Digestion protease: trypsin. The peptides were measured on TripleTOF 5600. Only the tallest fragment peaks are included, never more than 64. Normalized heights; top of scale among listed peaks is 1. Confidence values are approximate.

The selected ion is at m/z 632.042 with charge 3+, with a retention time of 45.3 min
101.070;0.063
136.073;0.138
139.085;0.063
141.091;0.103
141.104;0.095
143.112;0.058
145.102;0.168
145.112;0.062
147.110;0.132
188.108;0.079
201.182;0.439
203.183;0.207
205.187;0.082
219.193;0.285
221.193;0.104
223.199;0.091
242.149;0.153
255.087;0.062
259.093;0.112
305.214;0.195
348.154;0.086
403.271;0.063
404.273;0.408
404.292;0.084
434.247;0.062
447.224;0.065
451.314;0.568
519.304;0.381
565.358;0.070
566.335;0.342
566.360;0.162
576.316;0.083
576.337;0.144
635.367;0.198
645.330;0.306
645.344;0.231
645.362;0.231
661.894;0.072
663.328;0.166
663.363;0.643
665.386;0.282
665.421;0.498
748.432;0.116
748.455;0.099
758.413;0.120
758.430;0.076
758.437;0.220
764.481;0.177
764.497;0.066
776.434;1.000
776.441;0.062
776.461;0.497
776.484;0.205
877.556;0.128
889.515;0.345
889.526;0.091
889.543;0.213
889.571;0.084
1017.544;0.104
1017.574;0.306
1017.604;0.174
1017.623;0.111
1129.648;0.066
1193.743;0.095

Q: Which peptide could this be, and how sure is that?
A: (+304.21)-VDGSLLQLVVDK(+304.21)
Confidence in the match: near certain, 99%

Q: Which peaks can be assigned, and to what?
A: 451.314 y1 | 566.335 y2 | 665.421 y3 | 764.481 y4 | 877.556 y5 | 404.273 b1 | 519.304 b2 | 576.337 b3 | 663.363 b4 | 776.441 b5 | 889.526 b6 | 1017.574 b7 | 645.344 b4-H2O | 758.437 b5-H2O | 635.367 a4 | 101.070 imm Q